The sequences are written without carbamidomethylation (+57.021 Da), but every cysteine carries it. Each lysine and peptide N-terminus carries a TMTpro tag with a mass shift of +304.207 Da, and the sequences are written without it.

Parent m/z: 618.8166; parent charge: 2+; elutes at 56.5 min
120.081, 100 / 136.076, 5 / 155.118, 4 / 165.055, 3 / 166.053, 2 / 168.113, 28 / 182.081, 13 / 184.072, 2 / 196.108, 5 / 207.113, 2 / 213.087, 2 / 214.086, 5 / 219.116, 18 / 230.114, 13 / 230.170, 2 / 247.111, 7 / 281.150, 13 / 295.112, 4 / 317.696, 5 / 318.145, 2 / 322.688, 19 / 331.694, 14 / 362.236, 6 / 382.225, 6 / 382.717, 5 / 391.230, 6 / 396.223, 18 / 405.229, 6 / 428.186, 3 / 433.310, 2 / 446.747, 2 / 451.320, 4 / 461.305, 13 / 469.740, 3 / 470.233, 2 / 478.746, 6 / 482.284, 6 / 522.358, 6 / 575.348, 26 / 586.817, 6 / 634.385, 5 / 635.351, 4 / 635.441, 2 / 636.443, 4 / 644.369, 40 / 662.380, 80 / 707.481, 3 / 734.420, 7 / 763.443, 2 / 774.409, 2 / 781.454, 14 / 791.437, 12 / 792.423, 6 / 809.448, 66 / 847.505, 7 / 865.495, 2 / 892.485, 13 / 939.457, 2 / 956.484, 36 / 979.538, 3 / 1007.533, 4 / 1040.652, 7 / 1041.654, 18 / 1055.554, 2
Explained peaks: 120.08 imm. F; 136.08 imm. Y; 182.08 y1; 219.12 int(M(ox)V-28); 247.11 int(M(ox)V); 281.15 y2; 295.11 int(FM(ox)); 362.24 b1; 428.19 y3; 433.31 a2; 461.31 b2; 575.35 b3; 586.82 prec-64^2+; 634.39 a4; 644.37 b4-18; 662.38 b4; 781.45 a5; 791.44 b5-18; 792.42 b5-17; 809.45 b5; 892.49 b6-64; 939.46 b6-17; 956.48 b6; 1055.55 b7
Peptide matches:
1. GVNSFM(ox)VY [secure]
PTMs: oxidation on M6
Elemental formula: C50[13C]7H86N10[15N]2O16S
Theoretical neutral mass: 1235.6181 Da
Error: +0.4 ppm
Matched intensity: 67%
Source protein: Dihydropyrimidinase-related protein 3 (Dpysl3, Q62188)
Neutral mass: 1235.619 Da

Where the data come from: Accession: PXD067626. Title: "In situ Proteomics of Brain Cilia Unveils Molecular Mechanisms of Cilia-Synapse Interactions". Organism: Mus musculus. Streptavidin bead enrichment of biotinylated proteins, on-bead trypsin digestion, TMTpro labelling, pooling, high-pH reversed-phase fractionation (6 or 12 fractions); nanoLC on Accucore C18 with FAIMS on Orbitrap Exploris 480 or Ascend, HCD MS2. The sample: extract: streptavidin-enriched biotinylated proteins; fraction: fraction 7. Proteins were cut into peptides with trypsin. MS/MS fragmentation: HCD.